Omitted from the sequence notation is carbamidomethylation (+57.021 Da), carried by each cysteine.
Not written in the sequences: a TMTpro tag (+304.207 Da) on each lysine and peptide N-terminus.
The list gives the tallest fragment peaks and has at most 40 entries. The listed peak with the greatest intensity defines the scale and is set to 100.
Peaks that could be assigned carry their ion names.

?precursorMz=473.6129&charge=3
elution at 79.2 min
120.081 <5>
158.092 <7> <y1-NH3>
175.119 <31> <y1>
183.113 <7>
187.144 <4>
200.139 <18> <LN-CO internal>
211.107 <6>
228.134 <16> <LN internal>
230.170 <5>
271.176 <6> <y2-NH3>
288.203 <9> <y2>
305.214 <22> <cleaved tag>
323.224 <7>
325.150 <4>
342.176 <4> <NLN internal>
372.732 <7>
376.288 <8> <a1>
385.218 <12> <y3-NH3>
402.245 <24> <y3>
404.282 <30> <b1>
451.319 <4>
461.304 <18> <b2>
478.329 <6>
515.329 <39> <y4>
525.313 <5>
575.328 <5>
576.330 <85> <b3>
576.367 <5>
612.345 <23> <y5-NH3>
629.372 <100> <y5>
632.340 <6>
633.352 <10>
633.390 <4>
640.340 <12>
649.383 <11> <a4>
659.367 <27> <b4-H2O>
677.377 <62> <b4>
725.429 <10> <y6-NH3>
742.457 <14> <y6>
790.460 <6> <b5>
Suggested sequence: VGDTLNLNLR, probability 99%
Mods: only the fixed ones
Molecular formula: C55[13C]7H108N16[15N]2O19
Error: -3.2 ppm
Explained intensity: 85%
Bond coverage: 9 of 9
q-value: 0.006
Measured neutral mass: 1417.817 Da
Order taken from the database: none

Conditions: The sample originates from Homo sapiens. The enzyme used for digestion was trypsin. MS instrument: Orbitrap Exploris 480 | fragmentation: HCD.